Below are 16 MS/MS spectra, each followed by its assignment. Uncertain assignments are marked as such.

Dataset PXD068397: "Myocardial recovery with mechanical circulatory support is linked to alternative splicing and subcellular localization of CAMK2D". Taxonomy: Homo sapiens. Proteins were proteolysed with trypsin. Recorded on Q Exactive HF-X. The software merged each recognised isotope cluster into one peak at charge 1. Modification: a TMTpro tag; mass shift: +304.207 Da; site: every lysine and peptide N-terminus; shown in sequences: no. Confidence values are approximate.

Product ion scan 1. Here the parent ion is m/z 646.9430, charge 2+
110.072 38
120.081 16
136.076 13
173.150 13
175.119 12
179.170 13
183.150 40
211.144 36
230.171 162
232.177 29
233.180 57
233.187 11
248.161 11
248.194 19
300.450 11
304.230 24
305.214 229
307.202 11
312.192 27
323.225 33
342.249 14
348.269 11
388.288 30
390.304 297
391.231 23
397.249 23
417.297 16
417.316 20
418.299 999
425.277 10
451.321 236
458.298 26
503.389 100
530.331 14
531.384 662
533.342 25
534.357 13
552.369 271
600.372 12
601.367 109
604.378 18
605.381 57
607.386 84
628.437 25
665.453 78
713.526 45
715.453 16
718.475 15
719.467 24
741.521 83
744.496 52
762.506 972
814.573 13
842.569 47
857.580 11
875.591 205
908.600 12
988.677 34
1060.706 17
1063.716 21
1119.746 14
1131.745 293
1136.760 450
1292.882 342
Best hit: no reliable match

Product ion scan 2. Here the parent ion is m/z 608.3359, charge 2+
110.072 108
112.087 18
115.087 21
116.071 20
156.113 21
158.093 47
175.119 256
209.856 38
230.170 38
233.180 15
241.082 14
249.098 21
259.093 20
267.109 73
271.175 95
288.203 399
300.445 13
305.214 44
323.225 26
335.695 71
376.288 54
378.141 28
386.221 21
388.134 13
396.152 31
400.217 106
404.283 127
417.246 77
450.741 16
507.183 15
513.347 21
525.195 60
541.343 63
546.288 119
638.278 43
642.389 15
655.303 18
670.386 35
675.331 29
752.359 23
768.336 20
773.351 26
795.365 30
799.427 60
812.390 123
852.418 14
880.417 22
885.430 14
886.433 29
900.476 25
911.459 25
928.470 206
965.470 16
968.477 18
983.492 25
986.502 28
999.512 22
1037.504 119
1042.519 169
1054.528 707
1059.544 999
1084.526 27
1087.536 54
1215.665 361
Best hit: VHEEEIR
Match confidence: probable, 90%
Other candidates: none
Error: -0.6 ppm | Organism: Homo sapiens | Residues whose order the peaks leave open: none
Identified fragments:
110.072 108 imm(H)
112.087 18 imm(R-NH3)
115.087 21 n/a
116.071 20 n/a
156.113 21 n/a
158.093 47 y1-NH3
175.119 256 y1
209.856 38 n/a
230.170 38 n/a
233.180 15 n/a
241.082 14 n/a
249.098 21 n/a
259.093 20 n/a
267.109 73 n/a
271.175 95 y2-NH3
288.203 399 y2
300.445 13 n/a
305.214 44 tag ion
323.225 26 n/a
335.695 71 n/a
376.288 54 a1
378.141 28 int(HEE-H2O)
386.221 21 n/a
388.134 13 int(EEE)
396.152 31 int(HEE)
400.217 106 b4^2
404.283 127 b1
417.246 77 y3
450.741 16 n/a
507.183 15 n/a
513.347 21 a2
525.195 60 int(HEEE)
541.343 63 b2
546.288 119 y4
638.278 43 n/a
642.389 15 a3
655.303 18 n/a
670.386 35 b3
675.331 29 y5
752.359 23 n/a
768.336 20 n/a
773.351 26 n/a
795.365 30 y6-NH3
799.427 60 b4
812.390 123 y6
852.418 14 n/a
880.417 22 n/a
885.430 14 n/a
886.433 29 n/a
900.476 25 a5
911.459 25 n/a
928.470 206 b5
965.470 16 n/a
968.477 18 n/a
983.492 25 n/a
986.502 28 n/a
999.512 22 n/a
1037.504 119 n/a
1042.519 169 n/a
1054.528 707 n/a
1059.544 999 n/a
1084.526 27 n/a
1087.536 54 n/a
1215.665 361 parent

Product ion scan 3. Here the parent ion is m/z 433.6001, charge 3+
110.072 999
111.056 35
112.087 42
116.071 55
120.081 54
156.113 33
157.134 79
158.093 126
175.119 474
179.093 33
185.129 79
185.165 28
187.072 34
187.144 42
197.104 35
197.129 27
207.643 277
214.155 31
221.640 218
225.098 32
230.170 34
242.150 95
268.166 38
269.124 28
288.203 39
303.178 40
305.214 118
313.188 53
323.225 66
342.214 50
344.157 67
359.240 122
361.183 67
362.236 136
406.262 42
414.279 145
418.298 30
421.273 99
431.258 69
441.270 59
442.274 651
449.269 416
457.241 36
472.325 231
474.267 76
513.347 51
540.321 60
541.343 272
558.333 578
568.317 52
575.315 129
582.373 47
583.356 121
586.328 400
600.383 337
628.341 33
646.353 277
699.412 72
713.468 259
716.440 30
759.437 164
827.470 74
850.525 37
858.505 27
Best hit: no peptide assigned

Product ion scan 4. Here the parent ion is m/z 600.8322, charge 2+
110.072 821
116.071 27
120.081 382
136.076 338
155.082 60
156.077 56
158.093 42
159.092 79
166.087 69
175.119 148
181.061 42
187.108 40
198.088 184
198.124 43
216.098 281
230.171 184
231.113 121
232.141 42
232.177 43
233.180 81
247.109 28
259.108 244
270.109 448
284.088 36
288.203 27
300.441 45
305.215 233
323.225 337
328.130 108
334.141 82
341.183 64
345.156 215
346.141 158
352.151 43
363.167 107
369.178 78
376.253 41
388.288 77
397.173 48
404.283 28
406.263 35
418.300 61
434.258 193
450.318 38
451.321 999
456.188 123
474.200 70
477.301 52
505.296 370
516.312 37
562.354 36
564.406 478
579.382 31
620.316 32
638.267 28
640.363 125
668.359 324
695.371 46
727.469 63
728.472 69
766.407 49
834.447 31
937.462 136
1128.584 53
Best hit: unknown

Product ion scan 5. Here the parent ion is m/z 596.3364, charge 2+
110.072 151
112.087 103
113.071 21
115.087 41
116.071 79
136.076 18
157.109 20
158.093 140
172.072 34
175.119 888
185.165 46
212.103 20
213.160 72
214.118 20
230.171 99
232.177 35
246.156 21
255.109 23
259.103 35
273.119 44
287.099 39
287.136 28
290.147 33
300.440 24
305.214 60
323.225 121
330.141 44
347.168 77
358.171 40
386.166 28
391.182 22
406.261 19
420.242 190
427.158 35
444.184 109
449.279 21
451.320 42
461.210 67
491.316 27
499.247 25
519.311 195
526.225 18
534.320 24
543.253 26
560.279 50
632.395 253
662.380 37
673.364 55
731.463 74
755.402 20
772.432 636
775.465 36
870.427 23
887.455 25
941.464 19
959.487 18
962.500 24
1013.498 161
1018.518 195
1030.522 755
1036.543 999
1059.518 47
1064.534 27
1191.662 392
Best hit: DVLVNGDR
Match confidence: confident, 99%
Other candidates: none
Error: +0.2 ppm | Organism: Homo sapiens | Residues whose order the peaks leave open: none
Identified fragments:
110.072 151 n/a
112.087 103 imm(R-NH3)
113.071 21 n/a
115.087 41 n/a
116.071 79 n/a
136.076 18 n/a
157.109 20 y1-H2O
158.093 140 y1-NH3
172.072 34 int(NG)
175.119 888 y1
185.165 46 int(VL-CO)
212.103 20 n/a
213.160 72 int(VL)
214.118 20 int(VN)
230.171 99 n/a
232.177 35 n/a
246.156 21 n/a
255.109 23 n/a
259.103 35 n/a
273.119 44 y2-NH3
287.099 39 int(NGD)
287.136 28 n/a
290.147 33 y2
300.440 24 n/a
305.214 60 tag ion
323.225 121 n/a
330.141 44 y3-NH3
347.168 77 y3
358.171 40 n/a
386.166 28 int(VNGD)
391.182 22 n/a
406.261 19 n/a
420.242 190 b1
427.158 35 n/a
444.184 109 y4-NH3
449.279 21 n/a
451.320 42 n/a
461.210 67 y4
491.316 27 a2
499.247 25 n/a
519.311 195 b2
526.225 18 n/a
534.320 24 n/a
543.253 26 y5-NH3
560.279 50 y5
632.395 253 b3
662.380 37 n/a
673.364 55 y6
731.463 74 b4
755.402 20 y7-NH3
772.432 636 y7
775.465 36 n/a
870.427 23 n/a
887.455 25 n/a
941.464 19 n/a
959.487 18 n/a
962.500 24 n/a
1013.498 161 n/a
1018.518 195 n/a
1030.522 755 n/a
1036.543 999 n/a
1059.518 47 n/a
1064.534 27 n/a
1191.662 392 parent

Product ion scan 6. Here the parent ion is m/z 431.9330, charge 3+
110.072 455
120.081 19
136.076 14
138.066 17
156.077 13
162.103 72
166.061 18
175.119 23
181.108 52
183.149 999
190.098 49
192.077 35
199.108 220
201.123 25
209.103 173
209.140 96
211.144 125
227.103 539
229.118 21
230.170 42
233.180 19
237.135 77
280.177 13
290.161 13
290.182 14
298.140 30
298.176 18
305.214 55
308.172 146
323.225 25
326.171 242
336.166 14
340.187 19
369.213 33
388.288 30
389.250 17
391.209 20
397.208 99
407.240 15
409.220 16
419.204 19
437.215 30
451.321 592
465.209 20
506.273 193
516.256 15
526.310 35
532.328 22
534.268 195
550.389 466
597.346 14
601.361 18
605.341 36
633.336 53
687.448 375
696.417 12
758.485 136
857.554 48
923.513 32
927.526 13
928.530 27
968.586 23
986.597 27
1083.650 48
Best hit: no confident match

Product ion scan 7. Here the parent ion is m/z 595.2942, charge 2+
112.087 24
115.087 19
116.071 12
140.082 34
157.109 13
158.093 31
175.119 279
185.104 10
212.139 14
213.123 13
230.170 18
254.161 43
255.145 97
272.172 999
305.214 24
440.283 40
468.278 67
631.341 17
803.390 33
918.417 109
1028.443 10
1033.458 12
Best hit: YYGDDPR
Match confidence: likely, 80%
Other candidates: none of these (unlikely, 20%)
Identified fragments:
112.087 24 imm(R-NH3)
115.087 19 n/a
116.071 12 n/a
140.082 34 n/a
157.109 13 y1-H2O
158.093 31 y1-NH3
175.119 279 y1
185.104 10 n/a
212.139 14 n/a
213.123 13 n/a
230.170 18 n/a
254.161 43 y2-H2O
255.145 97 y2-NH3
272.172 999 y2
305.214 24 tag ion
440.283 40 a1
468.278 67 b1
631.341 17 b2
803.390 33 b4
918.417 109 b5
1028.443 10 n/a
1033.458 12 n/a

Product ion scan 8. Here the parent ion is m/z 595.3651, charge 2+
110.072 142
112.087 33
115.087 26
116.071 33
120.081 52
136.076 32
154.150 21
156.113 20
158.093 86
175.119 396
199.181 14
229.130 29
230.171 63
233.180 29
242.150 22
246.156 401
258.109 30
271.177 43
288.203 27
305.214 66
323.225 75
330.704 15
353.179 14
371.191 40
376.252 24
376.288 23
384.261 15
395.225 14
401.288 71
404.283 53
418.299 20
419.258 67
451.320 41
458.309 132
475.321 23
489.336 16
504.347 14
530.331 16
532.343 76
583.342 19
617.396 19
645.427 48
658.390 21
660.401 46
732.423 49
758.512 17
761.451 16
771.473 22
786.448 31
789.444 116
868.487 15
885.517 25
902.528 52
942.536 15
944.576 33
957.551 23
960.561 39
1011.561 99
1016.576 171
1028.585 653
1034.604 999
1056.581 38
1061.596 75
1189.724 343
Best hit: NIQELLR
Match confidence: likely, 75%
Other candidates: NIQELIR (unlikely, 15%)
Identified fragments (top candidate):
110.072 142 n/a
112.087 33 imm(R-NH3)
115.087 26 n/a
116.071 33 n/a
120.081 52 n/a
136.076 32 n/a
154.150 21 n/a
156.113 20 n/a
158.093 86 y1-NH3
175.119 396 y1
199.181 14 n/a
229.130 29 n/a
230.171 63 n/a
233.180 29 n/a
242.150 22 n/a
246.156 401 n/a
258.109 30 n/a
271.177 43 y2-NH3
288.203 27 y2
305.214 66 tag ion
323.225 75 n/a
330.704 15 n/a
353.179 14 int(IQE-H2O)
371.191 40 int(IQE)
376.252 24 n/a
376.288 23 n/a
384.261 15 y3-NH3
395.225 14 n/a
401.288 71 y3
404.283 53 n/a
418.299 20 n/a
419.258 67 b1
451.320 41 n/a
458.309 132 n/a
475.321 23 n/a
489.336 16 n/a
504.347 14 a2
530.331 16 y4
532.343 76 b2
583.342 19 n/a
617.396 19 n/a
645.427 48 n/a
658.390 21 y5
660.401 46 b3
732.423 49 n/a
758.512 17 n/a
761.451 16 a4
771.473 22 y6
786.448 31 n/a
789.444 116 b4
868.487 15 n/a
885.517 25 n/a
902.528 52 b5
942.536 15 n/a
944.576 33 n/a
957.551 23 n/a
960.561 39 n/a
1011.561 99 n/a
1016.576 171 n/a
1028.585 653 n/a
1034.604 999 n/a
1056.581 38 n/a
1061.596 75 n/a
1189.724 343 parent

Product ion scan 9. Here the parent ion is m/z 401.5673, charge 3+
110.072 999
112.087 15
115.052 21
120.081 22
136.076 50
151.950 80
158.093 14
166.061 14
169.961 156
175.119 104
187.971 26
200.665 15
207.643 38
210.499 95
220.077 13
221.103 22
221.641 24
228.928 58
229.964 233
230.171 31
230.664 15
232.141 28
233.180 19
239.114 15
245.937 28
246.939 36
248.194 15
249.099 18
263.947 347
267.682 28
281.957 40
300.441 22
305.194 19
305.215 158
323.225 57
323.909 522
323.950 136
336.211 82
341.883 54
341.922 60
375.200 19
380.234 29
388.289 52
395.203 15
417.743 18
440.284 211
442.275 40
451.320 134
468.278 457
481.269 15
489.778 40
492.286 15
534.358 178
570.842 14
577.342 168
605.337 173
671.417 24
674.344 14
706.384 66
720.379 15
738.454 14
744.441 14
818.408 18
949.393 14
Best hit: none found

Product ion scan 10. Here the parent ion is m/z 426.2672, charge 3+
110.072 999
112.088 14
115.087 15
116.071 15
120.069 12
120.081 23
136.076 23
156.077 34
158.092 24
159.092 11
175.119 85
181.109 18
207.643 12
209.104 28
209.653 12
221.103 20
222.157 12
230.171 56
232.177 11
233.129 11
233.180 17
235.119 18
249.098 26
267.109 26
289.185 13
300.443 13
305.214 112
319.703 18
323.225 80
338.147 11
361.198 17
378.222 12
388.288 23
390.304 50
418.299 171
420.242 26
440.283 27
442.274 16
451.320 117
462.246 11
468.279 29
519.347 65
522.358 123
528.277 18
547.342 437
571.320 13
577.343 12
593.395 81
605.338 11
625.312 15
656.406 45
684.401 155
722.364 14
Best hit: no reliable match

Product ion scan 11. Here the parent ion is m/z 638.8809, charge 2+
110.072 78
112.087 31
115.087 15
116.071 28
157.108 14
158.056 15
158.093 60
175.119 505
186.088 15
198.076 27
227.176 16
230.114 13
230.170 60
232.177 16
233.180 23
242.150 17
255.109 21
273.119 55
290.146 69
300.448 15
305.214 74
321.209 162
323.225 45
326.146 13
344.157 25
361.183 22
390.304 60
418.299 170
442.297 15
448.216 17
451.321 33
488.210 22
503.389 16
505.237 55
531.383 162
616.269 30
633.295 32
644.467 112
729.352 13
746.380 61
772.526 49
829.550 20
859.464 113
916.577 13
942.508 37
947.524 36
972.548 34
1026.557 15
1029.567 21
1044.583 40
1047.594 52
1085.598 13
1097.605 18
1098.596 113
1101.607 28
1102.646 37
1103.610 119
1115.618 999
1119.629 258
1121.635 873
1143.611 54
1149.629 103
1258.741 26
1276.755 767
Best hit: LLLQNTDR
Match confidence: probable, 90%
Other candidates: none
Error: +0.1 ppm | Organism: Bos taurus | Residues whose order the peaks leave open: N5-T6
Identified fragments:
110.072 78 n/a
112.087 31 imm(R-NH3)
115.087 15 n/a
116.071 28 n/a
157.108 14 y1-H2O
158.056 15 n/a
158.093 60 y1-NH3
175.119 505 y1
186.088 15 n/a
198.076 27 n/a
227.176 16 n/a
230.114 13 n/a
230.170 60 n/a
232.177 16 n/a
233.180 23 n/a
242.150 17 n/a
255.109 21 n/a
273.119 55 y2-NH3
290.146 69 y2
300.448 15 n/a
305.214 74 tag ion
321.209 162 n/a
323.225 45 n/a
326.146 13 int(QNT-H2O)
344.157 25 int(QNT)
361.183 22 n/a
390.304 60 a1
418.299 170 b1
442.297 15 n/a
448.216 17 n/a
451.321 33 n/a
488.210 22 y4-NH3
503.389 16 a2
505.237 55 y4
531.383 162 b2
616.269 30 y5-NH3
633.295 32 y5
644.467 112 b3
729.352 13 y6-NH3
746.380 61 y6
772.526 49 b4
829.550 20 n/a
859.464 113 y7
916.577 13 n/a
942.508 37 n/a
947.524 36 n/a
972.548 34 n/a
1026.557 15 n/a
1029.567 21 n/a
1044.583 40 n/a
1047.594 52 n/a
1085.598 13 n/a
1097.605 18 n/a
1098.596 113 n/a
1101.607 28 n/a
1102.646 37 b7
1103.610 119 n/a
1115.618 999 n/a
1119.629 258 n/a
1121.635 873 n/a
1143.611 54 n/a
1149.629 103 n/a
1258.741 26 n/a
1276.755 767 parent

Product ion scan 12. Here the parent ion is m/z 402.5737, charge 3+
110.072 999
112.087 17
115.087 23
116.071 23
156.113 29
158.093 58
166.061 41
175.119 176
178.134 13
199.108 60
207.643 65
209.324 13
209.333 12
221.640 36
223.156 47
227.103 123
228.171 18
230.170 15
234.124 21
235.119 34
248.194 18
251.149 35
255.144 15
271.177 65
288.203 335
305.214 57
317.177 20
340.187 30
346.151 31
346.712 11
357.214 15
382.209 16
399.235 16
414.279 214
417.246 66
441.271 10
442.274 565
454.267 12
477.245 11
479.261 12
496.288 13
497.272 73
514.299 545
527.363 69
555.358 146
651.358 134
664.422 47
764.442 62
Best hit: HIHPELR
Match confidence: confident, 99%
Other candidates: none
Error: -0.7 ppm | Residues whose order the peaks leave open: none
Identified fragments:
110.072 999 imm(H)
112.087 17 imm(R-NH3)
115.087 23 n/a
116.071 23 n/a
156.113 29 n/a
158.093 58 y1-NH3
166.061 41 n/a
175.119 176 y1
178.134 13 n/a
199.108 60 int(PE-CO)
207.643 65 n/a
209.324 13 n/a
209.333 12 n/a
221.640 36 b1^2
223.156 47 int(IH-CO)
227.103 123 int(PE)
228.171 18 n/a
230.170 15 n/a
234.124 21 n/a
235.119 34 int(HP)
248.194 18 n/a
251.149 35 int(IH)
255.144 15 n/a
271.177 65 y2-NH3
288.203 335 y2
305.214 57 tag ion
317.177 20 y5-H2O^2
340.187 30 int(PEL)
346.151 31 n/a
346.712 11 b3^2
357.214 15 n/a
382.209 16 n/a
399.235 16 y3-H2O
414.279 214 a1
417.246 66 y3
441.271 10 n/a
442.274 565 b1
454.267 12 n/a
477.245 11 int(IHPE)
479.261 12 n/a
496.288 13 y4-H2O
497.272 73 y4-NH3
514.299 545 y4
527.363 69 a2
555.358 146 b2
651.358 134 y5
664.422 47 a3
764.442 62 y6

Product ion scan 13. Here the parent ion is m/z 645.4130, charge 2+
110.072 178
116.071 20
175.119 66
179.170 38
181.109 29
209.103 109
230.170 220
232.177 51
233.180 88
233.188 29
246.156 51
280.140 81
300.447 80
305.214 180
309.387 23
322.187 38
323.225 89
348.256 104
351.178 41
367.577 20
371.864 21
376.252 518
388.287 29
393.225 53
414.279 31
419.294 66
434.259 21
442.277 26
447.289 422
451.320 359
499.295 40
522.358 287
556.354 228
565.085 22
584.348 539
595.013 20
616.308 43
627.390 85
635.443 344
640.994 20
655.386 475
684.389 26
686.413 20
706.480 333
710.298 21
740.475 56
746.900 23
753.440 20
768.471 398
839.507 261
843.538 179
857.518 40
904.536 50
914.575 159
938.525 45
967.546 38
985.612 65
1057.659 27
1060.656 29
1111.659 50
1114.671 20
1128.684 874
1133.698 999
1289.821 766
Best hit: AAHALAK
Match confidence: confident, 99%
Other candidates: none
Error: +0.2 ppm | Organism: Homo sapiens | Residues whose order the peaks leave open: none
Identified fragments:
110.072 178 imm(H)
116.071 20 n/a
175.119 66 n/a
179.170 38 n/a
181.109 29 int(AH-CO)
209.103 109 int(AH)
230.170 220 n/a
232.177 51 n/a
233.180 88 n/a
233.188 29 n/a
246.156 51 n/a
280.140 81 int(AHA)
300.447 80 n/a
305.214 180 tag ion
309.387 23 n/a
322.187 38 int(HAL)
323.225 89 n/a
348.256 104 a1
351.178 41 n/a
367.577 20 n/a
371.864 21 n/a
376.252 518 b1
388.287 29 n/a
393.225 53 int(AHAL)
414.279 31 n/a
419.294 66 a2
434.259 21 n/a
442.277 26 n/a
447.289 422 b2
451.320 359 y1
499.295 40 n/a
522.358 287 y2
556.354 228 a3
565.085 22 n/a
584.348 539 b3
595.013 20 n/a
616.308 43 n/a
627.390 85 a4
635.443 344 y3
640.994 20 n/a
655.386 475 b4
684.389 26 n/a
686.413 20 n/a
706.480 333 y4
710.298 21 n/a
740.475 56 a5
746.900 23 n/a
753.440 20 n/a
768.471 398 b5
839.507 261 b6
843.538 179 y5
857.518 40 n/a
904.536 50 n/a
914.575 159 y6
938.525 45 n/a
967.546 38 n/a
985.612 65 n/a
1057.659 27 n/a
1060.656 29 n/a
1111.659 50 n/a
1114.671 20 n/a
1128.684 874 n/a
1133.698 999 n/a
1289.821 766 parent

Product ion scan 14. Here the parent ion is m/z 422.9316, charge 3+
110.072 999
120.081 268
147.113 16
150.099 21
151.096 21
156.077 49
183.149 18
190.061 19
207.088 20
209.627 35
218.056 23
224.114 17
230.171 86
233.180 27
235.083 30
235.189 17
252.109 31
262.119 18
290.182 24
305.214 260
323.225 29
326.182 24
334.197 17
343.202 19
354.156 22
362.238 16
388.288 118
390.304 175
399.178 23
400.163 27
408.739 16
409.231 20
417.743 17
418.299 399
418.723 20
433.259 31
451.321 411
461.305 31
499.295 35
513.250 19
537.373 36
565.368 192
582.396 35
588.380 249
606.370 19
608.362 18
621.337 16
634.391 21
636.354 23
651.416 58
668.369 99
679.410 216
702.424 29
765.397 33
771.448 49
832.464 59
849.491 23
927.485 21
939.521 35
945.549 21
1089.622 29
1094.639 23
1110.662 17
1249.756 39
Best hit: unidentified

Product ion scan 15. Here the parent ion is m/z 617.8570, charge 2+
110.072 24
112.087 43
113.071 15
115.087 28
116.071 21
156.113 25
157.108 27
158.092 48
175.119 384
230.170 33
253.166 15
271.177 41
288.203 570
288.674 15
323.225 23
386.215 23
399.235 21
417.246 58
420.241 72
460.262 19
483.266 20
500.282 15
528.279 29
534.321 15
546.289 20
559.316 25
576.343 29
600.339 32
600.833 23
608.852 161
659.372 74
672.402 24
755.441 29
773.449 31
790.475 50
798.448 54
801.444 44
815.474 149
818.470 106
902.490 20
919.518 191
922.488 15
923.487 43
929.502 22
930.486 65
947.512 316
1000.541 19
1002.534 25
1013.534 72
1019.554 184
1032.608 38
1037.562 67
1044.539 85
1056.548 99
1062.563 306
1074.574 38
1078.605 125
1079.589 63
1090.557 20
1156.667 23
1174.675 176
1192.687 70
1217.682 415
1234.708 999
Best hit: DRLEELR
Match confidence: possible, 50%
Other candidates: DRIEEIR (possible, 45%)
Identified fragments (top candidate):
110.072 24 n/a
112.087 43 imm(R-NH3)
113.071 15 n/a
115.087 28 n/a
116.071 21 n/a
156.113 25 n/a
157.108 27 y1-H2O
158.092 48 y1-NH3
175.119 384 y1
230.170 33 n/a
253.166 15 n/a
271.177 41 y2-NH3
288.203 570 y2
288.674 15 n/a
323.225 23 n/a
386.215 23 n/a
399.235 21 y3-H2O
417.246 58 y3
420.241 72 b1
460.262 19 n/a
483.266 20 n/a
500.282 15 n/a
528.279 29 y4-H2O
534.321 15 n/a
546.289 20 y4
559.316 25 b2-NH3
576.343 29 b2
600.339 32 n/a
600.833 23 n/a
608.852 161 parent-H2O^2
659.372 74 y5
672.402 24 b3-NH3
755.441 29 n/a
773.449 31 n/a
790.475 50 a4
798.448 54 y6-NH3
801.444 44 b4-NH3
815.474 149 y6
818.470 106 b4
902.490 20 n/a
919.518 191 a5
922.488 15 n/a
923.487 43 n/a
929.502 22 b5-H2O
930.486 65 b5-NH3
947.512 316 b5
1000.541 19 n/a
1002.534 25 n/a
1013.534 72 n/a
1019.554 184 n/a
1032.608 38 n/a
1037.562 67 n/a
1044.539 85 n/a
1056.548 99 n/a
1062.563 306 n/a
1074.574 38 n/a
1078.605 125 n/a
1079.589 63 n/a
1090.557 20 n/a
1156.667 23 n/a
1174.675 176 n/a
1192.687 70 n/a
1217.682 415 n/a
1234.708 999 parent

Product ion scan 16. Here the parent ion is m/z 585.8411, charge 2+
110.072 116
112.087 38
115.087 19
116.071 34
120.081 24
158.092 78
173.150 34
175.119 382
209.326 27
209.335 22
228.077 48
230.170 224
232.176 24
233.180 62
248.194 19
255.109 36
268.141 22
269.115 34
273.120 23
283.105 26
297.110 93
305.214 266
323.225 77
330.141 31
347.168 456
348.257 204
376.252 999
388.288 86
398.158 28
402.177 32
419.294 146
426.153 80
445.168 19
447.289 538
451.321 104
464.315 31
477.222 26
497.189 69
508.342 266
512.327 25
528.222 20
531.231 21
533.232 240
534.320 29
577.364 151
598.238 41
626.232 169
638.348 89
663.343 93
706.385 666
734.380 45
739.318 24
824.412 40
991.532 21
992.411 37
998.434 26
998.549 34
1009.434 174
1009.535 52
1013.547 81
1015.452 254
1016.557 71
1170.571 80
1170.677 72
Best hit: unknown